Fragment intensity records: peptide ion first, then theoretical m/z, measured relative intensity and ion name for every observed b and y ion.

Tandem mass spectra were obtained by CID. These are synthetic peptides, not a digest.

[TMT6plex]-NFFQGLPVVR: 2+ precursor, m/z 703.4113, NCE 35
274.187 (3%) = y2
344.213 (36%) = b1
373.256 (1%) = y3
470.309 (35%) = y4
491.282 (35%) = b2
583.393 (6%) = y5
638.350 (27%) = b3
640.414 (35%) = y6
766.409 (30%) = b4
768.473 (30%) = y7
823.430 (65%) = b5
915.541 (52%) = y8
936.514 (100%) = b6
1033.567 (2%) = b7
1062.609 (40%) = y9
1132.635 (22%) = b8
1231.704 (25%) = b9

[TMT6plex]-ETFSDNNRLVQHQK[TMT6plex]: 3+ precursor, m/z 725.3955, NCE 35
321.200 (3%) = y3++
359.213 (11%) = b1
376.276 (17%) = y1
434.764 (1%) = y5++
460.260 (6%) = b2
491.306 (3%) = y6++
504.334 (15%) = y2
569.356 (4%) = y7++
597.291 (12%) = b8++
607.329 (11%) = b3
626.378 (7%) = y8++
641.393 (14%) = y3
653.833 (13%) = b9++
683.399 (76%) = y9++
694.361 (27%) = b4
703.367 (100%) = b10++
740.913 (4%) = y10++
767.397 (15%) = b11++
769.452 (7%) = y4
784.429 (6%) = y11++
809.388 (57%) = b5
835.926 (15%) = b12++
857.963 (8%) = y12++
868.520 (7%) = y5
899.955 (13%) = b13++
908.487 (35%) = y13++
923.431 (5%) = b6
981.604 (7%) = y6
1037.474 (2%) = b7
1405.727 (1%) = b10
1533.786 (1%) = b11
1670.845 (1%) = b12

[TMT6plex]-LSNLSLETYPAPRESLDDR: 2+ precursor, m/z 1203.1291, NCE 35
343.254 (2%) = b1
430.286 (3%) = b2
544.329 (11%) = b3
605.289 (8%) = y5
657.413 (14%) = b4
734.332 (3%) = y6
744.445 (16%) = b5
831.410 (1%) = y14++
836.467 (2%) = b13++
857.529 (13%) = b6
874.926 (2%) = y15++
900.988 (4%) = b14++
931.468 (4%) = y16++
944.504 (3%) = b15++
986.572 (49%) = b7
987.485 (18%) = y8
988.490 (4%) = y17++
1001.046 (4%) = b16++
1032.006 (4%) = y18++
1058.522 (32%) = y9
1087.620 (20%) = b8
1116.073 (100%) = b18++
1155.575 (10%) = y10
1250.683 (14%) = b9
1318.639 (2%) = y11
1347.736 (2%) = b10
1418.773 (11%) = b11
1419.686 (12%) = y12
1548.729 (1%) = y13
1671.927 (5%) = b13
1748.845 (2%) = y15
1800.969 (12%) = b14
1888.001 (1%) = b15

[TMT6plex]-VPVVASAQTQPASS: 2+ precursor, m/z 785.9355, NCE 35
329.239 (7%) = b1
361.172 (54%) = y4
489.230 (5%) = y5
525.360 (10%) = b3
590.278 (6%) = y6
624.428 (8%) = b4
695.465 (11%) = b5
718.337 (6%) = y7
853.534 (11%) = b7
876.406 (5%) = y9
947.443 (4%) = y10
981.593 (10%) = b8
1046.511 (6%) = y11
1082.641 (8%) = b9
1210.699 (100%) = b10
1242.632 (4%) = y13

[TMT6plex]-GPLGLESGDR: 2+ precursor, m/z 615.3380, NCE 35
175.119 (8%) = y1
287.192 (15%) = b1
347.167 (2%) = y3
384.244 (2%) = b2
434.199 (63%) = y4
472.246 (1%) = y9++
497.328 (16%) = b3
554.350 (24%) = b4
563.242 (6%) = y5
667.434 (32%) = b5
676.326 (5%) = y6
733.348 (20%) = y7
796.477 (89%) = b6
846.432 (3%) = y8
883.509 (14%) = b7
940.530 (7%) = b8
943.484 (27%) = y9
1055.557 (100%) = b9

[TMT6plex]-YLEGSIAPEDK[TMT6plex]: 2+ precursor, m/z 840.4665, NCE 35
376.276 (74%) = y1
393.234 (32%) = b1
491.303 (20%) = y2
506.318 (23%) = b2
620.345 (3%) = y3
635.360 (46%) = b3
692.382 (15%) = b4
717.398 (100%) = y4
779.414 (41%) = b5
788.435 (55%) = y5
892.498 (46%) = b6
901.519 (15%) = y6
963.535 (79%) = b7
988.551 (10%) = y7
1045.573 (46%) = y8
1174.615 (19%) = y9
1189.630 (9%) = b9
1287.699 (20%) = y10
1304.657 (46%) = b10

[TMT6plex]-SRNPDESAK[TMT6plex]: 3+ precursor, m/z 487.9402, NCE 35
237.155 (6%) = b2++
294.177 (9%) = b3++
317.202 (2%) = b1
342.703 (3%) = b4++
376.276 (15%) = y1
400.217 (100%) = b5++
438.237 (4%) = y6++
447.313 (15%) = y2
464.738 (21%) = b6++
473.303 (15%) = b2
508.254 (4%) = b7++
534.345 (20%) = y3
543.773 (3%) = b8++
573.309 (2%) = y8++
587.346 (2%) = b3
663.387 (37%) = y4
778.414 (1%) = y5
799.426 (2%) = b5
875.467 (5%) = y6

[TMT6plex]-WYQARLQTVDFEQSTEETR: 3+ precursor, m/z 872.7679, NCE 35
276.167 (6%) = y2
405.209 (3%) = y3
416.250 (6%) = b1
467.758 (3%) = b5++
524.300 (1%) = b6++
534.252 (1%) = y4
579.313 (3%) = b2
588.330 (5%) = b7++
621.268 (2%) = y10++
635.299 (2%) = y5
638.854 (2%) = b8++
670.802 (2%) = y11++
688.388 (6%) = b9++
707.371 (6%) = b3
721.326 (2%) = y12++
722.332 (6%) = y6
745.901 (100%) = b10++
778.409 (3%) = b4
819.435 (10%) = b11++
841.897 (5%) = y14++
850.390 (9%) = y7
883.957 (11%) = b12++
919.948 (2%) = y15++
934.510 (3%) = b5
947.986 (11%) = b13++
955.466 (2%) = y16++
979.433 (5%) = y8
991.502 (4%) = b14++
1019.495 (3%) = y17++
1042.026 (3%) = b15++
1047.594 (1%) = b6
1101.027 (14%) = y18++
1106.547 (13%) = b16++
1126.501 (36%) = y9
1171.068 (24%) = b17++
1175.652 (1%) = b7
1221.592 (8%) = b18++
1241.528 (8%) = y10
1340.596 (3%) = y11
1375.768 (1%) = b9
1441.644 (2%) = y12
1490.795 (2%) = b10

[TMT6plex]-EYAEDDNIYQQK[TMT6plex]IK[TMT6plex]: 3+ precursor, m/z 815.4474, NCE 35
359.213 (16%) = b1
376.276 (30%) = y1
423.812 (5%) = y3++
487.842 (12%) = y4++
489.360 (23%) = y2
522.276 (14%) = b2
551.871 (13%) = y5++
593.313 (17%) = b3
633.403 (43%) = y6++
689.945 (7%) = y7++
722.356 (22%) = b4
746.966 (100%) = y8++
804.480 (39%) = y9++
837.383 (39%) = b5
846.618 (18%) = y3
861.993 (22%) = y10++
926.514 (13%) = y11++
952.410 (56%) = b6
962.033 (21%) = y12++
974.676 (15%) = y4
978.491 (43%) = b12++
1035.033 (48%) = b13++
1043.565 (44%) = y13++
1066.453 (32%) = b7
1102.735 (15%) = y5
1179.537 (19%) = b8
1265.798 (13%) = y6
1342.600 (10%) = b9
1470.659 (3%) = b10
1492.925 (2%) = y8
1598.717 (2%) = b11